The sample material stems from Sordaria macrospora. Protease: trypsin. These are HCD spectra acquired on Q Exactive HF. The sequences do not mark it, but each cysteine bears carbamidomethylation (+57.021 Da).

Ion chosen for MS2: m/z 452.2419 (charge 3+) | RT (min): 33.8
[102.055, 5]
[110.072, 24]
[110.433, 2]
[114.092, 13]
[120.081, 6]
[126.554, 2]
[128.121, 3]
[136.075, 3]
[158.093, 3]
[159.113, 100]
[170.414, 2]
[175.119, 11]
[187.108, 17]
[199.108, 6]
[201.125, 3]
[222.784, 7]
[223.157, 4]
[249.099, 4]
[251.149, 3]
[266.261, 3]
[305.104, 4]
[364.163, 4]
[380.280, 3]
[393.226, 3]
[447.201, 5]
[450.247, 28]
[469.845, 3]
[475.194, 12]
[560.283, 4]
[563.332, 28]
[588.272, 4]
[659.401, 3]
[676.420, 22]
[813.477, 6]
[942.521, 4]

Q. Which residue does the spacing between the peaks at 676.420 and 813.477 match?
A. It works out to 137.057, which fits histidine (H) (residue mass 137.059).

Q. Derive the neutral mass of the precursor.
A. Take the m/z, subtract 1.00728, multiply what remains by 3, and you get 1353.704 Da.

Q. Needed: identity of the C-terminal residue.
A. Arginine, i.e. R.

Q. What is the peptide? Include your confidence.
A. SVEPEHLIGFAR, probability 99%

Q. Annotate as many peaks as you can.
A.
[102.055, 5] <Imm-E>
[110.072, 24] <Imm-H>
[110.433, 2] <n/a>
[114.092, 13] <n/a>
[120.081, 6] <Imm-F>
[126.554, 2] <n/a>
[128.121, 3] <n/a>
[136.075, 3] <n/a>
[158.093, 3] <y1-NH3>
[159.113, 100] <a2>
[170.414, 2] <n/a>
[175.119, 11] <y1>
[187.108, 17] <b2>
[199.108, 6] <n/a>
[201.125, 3] <n/a>
[222.784, 7] <n/a>
[223.157, 4] <internal HL-CO>
[249.099, 4] <n/a>
[251.149, 3] <internal HL>
[266.261, 3] <n/a>
[305.104, 4] <n/a>
[364.163, 4] <internal PEH>
[380.280, 3] <n/a>
[393.226, 3] <y3>
[447.201, 5] <n/a>
[450.247, 28] <y4>
[469.845, 3] <n/a>
[475.194, 12] <n/a>
[560.283, 4] <n/a>
[563.332, 28] <y5>
[588.272, 4] <n/a>
[659.401, 3] <n/a>
[676.420, 22] <y6>
[813.477, 6] <y7>
[942.521, 4] <y8>

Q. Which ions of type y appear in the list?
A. y1, y3, y4, y5, y6, y7 and y8.

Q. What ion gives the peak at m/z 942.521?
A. mz=942.521; ion=y8; description=the last 8 residues (EHLIGFAR), charge 1+